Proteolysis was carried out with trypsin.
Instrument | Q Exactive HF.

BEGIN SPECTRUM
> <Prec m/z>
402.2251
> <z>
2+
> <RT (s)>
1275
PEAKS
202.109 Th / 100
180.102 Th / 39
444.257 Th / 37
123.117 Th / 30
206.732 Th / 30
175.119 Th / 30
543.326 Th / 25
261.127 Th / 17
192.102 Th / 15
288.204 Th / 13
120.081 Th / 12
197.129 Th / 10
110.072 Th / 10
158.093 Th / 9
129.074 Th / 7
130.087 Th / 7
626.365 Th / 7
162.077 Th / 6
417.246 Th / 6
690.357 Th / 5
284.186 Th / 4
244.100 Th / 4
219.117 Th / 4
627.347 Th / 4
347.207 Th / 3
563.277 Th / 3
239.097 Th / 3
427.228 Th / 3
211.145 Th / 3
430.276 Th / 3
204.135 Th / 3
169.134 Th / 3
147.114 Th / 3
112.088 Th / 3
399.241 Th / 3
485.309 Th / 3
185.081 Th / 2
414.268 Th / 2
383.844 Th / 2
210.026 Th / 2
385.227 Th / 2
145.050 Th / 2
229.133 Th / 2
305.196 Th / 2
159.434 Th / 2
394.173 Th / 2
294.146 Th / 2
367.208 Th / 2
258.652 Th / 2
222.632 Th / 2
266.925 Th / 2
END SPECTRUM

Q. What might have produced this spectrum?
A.
1. IM[Oxidation]VPTAR: 99%

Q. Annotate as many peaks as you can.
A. 175.119 is y1; 347.207 is y3; 444.257 is y4; 222.632 is y4++; 543.326 is y5; 690.357 is y6; 261.127 is b2; 158.093 is y1-NH3; 229.133 is y2-NH3; 427.228 is y4-NH3; 626.365 is y6-CH4SO; 197.129 is b2-CH4SO; 112.088 is R-NH3 immonium

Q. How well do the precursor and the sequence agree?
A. With a calculated m/z of 402.2258, the error comes to -1.8 ppm.